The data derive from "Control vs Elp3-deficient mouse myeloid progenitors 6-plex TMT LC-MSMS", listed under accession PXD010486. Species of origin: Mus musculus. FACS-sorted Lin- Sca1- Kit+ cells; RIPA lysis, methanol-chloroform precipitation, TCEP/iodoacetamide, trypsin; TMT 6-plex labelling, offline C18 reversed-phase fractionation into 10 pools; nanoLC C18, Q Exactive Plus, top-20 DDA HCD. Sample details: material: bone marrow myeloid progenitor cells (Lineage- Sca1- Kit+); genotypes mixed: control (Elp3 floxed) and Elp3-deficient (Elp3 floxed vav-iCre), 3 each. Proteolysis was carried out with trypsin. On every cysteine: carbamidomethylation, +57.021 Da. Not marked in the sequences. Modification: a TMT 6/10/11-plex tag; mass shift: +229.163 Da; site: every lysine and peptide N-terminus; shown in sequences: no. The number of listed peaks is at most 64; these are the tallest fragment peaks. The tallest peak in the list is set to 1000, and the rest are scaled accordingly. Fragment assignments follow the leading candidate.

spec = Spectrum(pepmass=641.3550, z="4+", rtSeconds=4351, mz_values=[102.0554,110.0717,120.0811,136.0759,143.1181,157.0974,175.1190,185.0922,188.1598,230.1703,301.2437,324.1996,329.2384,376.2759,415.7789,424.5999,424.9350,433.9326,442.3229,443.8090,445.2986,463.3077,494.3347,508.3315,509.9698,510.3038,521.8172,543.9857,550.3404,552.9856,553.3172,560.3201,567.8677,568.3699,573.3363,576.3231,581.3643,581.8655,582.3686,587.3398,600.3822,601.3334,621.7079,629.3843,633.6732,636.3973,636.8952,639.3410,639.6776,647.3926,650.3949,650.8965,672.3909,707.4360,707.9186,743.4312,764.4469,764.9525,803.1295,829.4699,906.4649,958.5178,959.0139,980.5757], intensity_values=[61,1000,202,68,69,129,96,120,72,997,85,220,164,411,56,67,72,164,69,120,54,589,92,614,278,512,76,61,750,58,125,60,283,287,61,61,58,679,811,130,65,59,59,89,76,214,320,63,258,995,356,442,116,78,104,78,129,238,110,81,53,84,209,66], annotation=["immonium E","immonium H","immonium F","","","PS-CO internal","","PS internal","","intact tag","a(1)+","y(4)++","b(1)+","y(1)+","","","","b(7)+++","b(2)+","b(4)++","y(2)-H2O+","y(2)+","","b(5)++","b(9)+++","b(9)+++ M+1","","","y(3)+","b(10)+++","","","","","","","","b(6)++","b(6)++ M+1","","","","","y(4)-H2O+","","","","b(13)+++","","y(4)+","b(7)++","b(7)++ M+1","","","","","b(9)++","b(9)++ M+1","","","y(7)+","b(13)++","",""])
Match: VLSKEFHLN(deam)ESGDPSSK - highly likely, 95%
Error: -1.4 ppm
Intensity explained: 74%
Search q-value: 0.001
Observed mass: 2561.391 Da